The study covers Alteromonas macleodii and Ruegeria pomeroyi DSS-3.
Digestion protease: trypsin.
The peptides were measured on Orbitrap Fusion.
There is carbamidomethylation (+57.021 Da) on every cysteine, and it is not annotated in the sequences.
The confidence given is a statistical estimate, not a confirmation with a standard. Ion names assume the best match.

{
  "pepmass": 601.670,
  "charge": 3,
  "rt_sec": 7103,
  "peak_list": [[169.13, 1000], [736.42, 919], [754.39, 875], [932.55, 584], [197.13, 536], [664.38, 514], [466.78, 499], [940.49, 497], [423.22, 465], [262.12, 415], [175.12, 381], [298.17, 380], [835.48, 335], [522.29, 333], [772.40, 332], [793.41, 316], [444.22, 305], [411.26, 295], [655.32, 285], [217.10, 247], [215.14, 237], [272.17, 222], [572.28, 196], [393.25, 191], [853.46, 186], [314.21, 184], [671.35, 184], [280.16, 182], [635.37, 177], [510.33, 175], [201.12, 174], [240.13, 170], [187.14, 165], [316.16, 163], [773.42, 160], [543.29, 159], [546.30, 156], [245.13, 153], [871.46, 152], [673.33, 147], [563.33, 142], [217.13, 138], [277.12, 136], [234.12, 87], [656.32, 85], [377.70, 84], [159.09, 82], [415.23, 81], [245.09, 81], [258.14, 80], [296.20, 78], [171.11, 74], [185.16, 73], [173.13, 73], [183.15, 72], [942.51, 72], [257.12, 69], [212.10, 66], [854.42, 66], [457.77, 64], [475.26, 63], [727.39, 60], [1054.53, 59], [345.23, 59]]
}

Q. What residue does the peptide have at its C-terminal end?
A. Lysine, written K.

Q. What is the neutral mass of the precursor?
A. 1801.988 Da, the result of (m/z minus 1.00728) times 3.

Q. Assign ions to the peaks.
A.
423.22 y3
522.29 y4
635.37 y5
736.42 y6
835.48 y7
932.55 y8
466.78 y8²⁺
197.13 b2
415.23 b4
543.29 b5
671.35 b7
772.40 b8
871.46 b9
258.14 y2-H2O
457.77 y8-H2O²⁺
754.39 b8-H2O
853.46 b9-H2O
169.13 a2
173.13 int TV-CO
187.14 int TL-CO
201.12 int TV
215.14 int TL
217.13 int PF-CO
245.13 int PF
257.12 int AQG
277.12 int FE
280.16 int TVP-H2O
296.20 int VPV
298.17 int TVP
314.21 int VTL
316.16 int PFA
411.26 int PVTL
444.22 int PFAQ
510.33 int PVTLV
572.28 int PFAQGA

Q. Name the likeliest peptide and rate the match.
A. VPFAQGATVPVTLVFEK
ID confidence: high
Looks chimeric with: FNFETAFGLR, 2+, precursor 601.30. Ions: y1 175.12, b2 262.12, y5 563.33, y6 664.38, y8 940.49, y9 1054.53